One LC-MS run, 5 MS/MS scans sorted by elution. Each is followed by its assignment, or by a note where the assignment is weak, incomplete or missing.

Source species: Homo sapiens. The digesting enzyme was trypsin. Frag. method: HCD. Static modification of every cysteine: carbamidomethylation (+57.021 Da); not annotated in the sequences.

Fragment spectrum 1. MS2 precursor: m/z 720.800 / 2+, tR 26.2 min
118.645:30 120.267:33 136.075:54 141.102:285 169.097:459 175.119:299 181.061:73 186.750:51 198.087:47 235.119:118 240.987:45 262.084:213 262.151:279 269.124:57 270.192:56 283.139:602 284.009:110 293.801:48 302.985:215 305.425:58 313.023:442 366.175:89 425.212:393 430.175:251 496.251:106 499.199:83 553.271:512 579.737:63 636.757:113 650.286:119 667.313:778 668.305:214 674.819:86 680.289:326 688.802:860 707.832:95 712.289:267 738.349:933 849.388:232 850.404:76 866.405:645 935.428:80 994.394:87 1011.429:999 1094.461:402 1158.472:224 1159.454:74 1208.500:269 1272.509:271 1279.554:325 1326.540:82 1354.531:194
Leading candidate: PANMCQ(+0.98)ANGAYSR
Estimated probability: 95%
Explained intensity: 47%; Observed mass: 1439.585 Da
Matched peaks:
- 738.35: y7
- 667.31: y6
- 283.14: b3
- 553.27: y5
- 169.10: b2
- 425.21: y3
- 175.12: y1
- 141.10: a2
- 262.15: y2
- 1272.51: y11
- 712.29: precursor-NH3++
- 849.39: y8-H2O
- 1158.47: y10
- 650.29: y6-NH3
- 636.76: y11++
- 496.25: y4
- 579.74: y10++
- 136.08: imm Y

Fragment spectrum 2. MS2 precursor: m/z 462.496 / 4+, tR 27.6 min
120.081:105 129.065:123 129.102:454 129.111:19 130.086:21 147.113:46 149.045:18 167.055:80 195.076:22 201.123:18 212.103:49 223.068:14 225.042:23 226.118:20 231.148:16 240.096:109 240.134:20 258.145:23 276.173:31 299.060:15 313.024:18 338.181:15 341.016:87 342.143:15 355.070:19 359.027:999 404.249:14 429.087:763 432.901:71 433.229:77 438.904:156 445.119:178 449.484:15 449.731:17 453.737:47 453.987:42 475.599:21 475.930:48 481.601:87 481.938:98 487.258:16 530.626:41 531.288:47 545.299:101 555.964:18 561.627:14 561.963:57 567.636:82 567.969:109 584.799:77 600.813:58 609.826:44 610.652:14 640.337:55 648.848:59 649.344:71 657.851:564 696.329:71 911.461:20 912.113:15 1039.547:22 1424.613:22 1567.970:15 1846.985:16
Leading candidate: EQFKPQATRDLEKEK
Estimated probability: 90%
Explained intensity: 39%; Observed mass: 1845.955 Da
Matched peaks:
- 657.85: b11++
- 129.10: y1-H2O
- 438.90: b11+++
- 240.10: b2-H2O
- 567.97: b14+++ isotope
- 120.08: imm F
- 545.30: y9++
- 481.94: y12+++ isotope
- 481.60: y12+++
- 567.64: b14+++
- 649.34: y11-NH3++
- 648.85: b11-H2O++
- 600.81: y10-NH3++
- 147.11: y1
- 530.63: y13+++
- 258.15: y2-H2O
- 130.09: y1-NH3
- 404.25: y3

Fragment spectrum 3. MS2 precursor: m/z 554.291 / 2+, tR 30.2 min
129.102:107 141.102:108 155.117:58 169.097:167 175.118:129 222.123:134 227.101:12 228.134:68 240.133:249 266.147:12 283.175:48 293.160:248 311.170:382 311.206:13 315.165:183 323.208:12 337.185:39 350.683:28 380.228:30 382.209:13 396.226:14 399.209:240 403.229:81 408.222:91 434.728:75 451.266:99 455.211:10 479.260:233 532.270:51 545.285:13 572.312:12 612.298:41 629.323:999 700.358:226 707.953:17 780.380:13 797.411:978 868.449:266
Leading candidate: (-17.03)-QKAPAPELDR
Estimated probability: 99%
Explained intensity: 94%; Observed mass: 1106.567 Da
Matched peaks:
- 629.32: y5
- 797.41: y7
- 311.17: b3
- 868.45: y8
- 240.13: b2
- 293.16: b3-H2O
- 399.21: y7++
- 479.26: b5
- 700.36: y6
- 315.17: y5++
- 169.10: internal AP
- 222.12: b2-H2O
- 175.12: y1
- 141.10: internal AP-CO
- 451.27: a5
- 408.22: b4
- 403.23: y3
- 434.73: y8++
- 532.27: y4
- 283.18: a3
- 612.30: y5-NH3
- 337.19: internal APAP
- 380.23: a4
- 350.68: y6++
- 780.38: y7-NH3
- 545.29: precursor-H2O++
- 266.15: internal PAP
- 227.10: internal PE
- 455.21: internal PELD

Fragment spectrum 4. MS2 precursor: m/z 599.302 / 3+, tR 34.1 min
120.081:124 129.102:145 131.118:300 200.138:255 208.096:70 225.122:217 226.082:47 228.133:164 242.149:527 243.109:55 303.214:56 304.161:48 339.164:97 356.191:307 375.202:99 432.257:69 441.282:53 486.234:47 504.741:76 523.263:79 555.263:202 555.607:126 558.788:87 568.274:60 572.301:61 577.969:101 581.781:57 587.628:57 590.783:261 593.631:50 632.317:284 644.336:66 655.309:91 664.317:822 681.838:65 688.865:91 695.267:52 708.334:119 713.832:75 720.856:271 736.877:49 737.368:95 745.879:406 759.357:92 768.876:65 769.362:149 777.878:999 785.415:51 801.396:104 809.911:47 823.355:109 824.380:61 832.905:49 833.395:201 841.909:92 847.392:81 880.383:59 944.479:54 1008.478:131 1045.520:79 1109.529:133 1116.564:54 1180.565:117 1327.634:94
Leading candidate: LQNIFATGKDM(+15.99)EERK
Estimated probability: 99%
Explained intensity: 82%; Observed mass: 1794.884 Da
Matched peaks:
- 777.88: y13++
- 664.32: y11++
- 242.15: b2
- 745.88: y13-CH4SO++
- 356.19: b3
- 632.32: y11-CH4SO++
- 720.86: y12++
- 590.78: y10++
- 200.14: internal NI-CO
- 225.12: b2-NH3
- 555.26: y9++
- 833.40: y14-NH3++
- 228.13: internal NI
- 769.36: y13-NH3++
- 129.10: y1-H2O
- 1109.53: y9
- 1008.48: y8
- 120.08: imm F
- 708.33: y5
- 1180.57: y10
- 823.36: y6
- 577.97: precursor-CH4SO+++
- 375.20: internal NIF
- 339.16: b3-NH3
- 1327.63: y11
- 759.36: y6-CH4SO
- 841.91: y14++
- 655.31: y11-H2O++
- 558.79: y10-CH4SO++
- 1045.52: y9-CH4SO
- 523.26: y9-CH4SO++
- 504.74: y8++
- 432.26: y3
- 644.34: y5-CH4SO
- 768.88: y13-H2O++
- 581.78: y10-H2O++
- 303.21: y2
- 243.11: internal QN
- 1116.56: y10-CH4SO
- 944.48: y8-CH4SO
- 593.63: precursor-NH3+++
- 832.91: y14-H2O++
- 809.91: y14-CH4SO++

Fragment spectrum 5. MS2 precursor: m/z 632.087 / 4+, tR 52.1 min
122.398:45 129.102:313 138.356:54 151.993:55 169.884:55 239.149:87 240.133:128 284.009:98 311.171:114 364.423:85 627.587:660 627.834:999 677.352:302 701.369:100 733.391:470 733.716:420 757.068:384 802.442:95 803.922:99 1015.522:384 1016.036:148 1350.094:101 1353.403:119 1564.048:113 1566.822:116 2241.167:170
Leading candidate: QKAPAPELDRFEELVKEIQER
Estimated probability: 60%
Observed mass: 2524.319 Da
Matched peaks:
- 627.83: precursor-NH3++++
- 627.59: precursor-H2O++++
- 733.39: y18+++
- 757.07: y19+++
- 1015.52: y16++
- 677.35: y16+++
- 240.13: b2-NH3
- 311.17: b3-NH3
- 701.37: y11-H2O++
- 803.92: b14-H2O++
- 802.44: y6
- 239.15: b2-H2O